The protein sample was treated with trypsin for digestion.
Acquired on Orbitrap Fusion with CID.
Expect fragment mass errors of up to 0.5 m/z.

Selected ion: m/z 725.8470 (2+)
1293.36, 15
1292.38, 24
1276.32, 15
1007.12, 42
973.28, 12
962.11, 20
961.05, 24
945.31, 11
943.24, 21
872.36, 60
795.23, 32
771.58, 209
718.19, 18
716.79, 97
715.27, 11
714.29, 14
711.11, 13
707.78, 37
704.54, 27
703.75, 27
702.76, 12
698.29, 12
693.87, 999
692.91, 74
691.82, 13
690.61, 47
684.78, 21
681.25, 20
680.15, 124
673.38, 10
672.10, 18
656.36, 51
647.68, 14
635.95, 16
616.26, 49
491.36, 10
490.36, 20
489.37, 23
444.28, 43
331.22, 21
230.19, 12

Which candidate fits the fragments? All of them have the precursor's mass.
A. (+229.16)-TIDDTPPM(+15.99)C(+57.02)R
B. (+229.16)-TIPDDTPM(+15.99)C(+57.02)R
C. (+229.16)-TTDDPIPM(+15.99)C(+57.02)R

B - (+229.16)-TIPDDTPM(+15.99)C(+57.02)R. Tally of matched b and y ions: 5 for A, 9 for B and 4 for C.

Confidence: 0.99
Fragment matches:
b1: 331.22
b2: 444.28
b4: 656.36
y5: 680.15
y5+i: 681.25
precursor-H2O²⁺: 716.79
b5: 771.58
y6: 795.23
b6: 872.36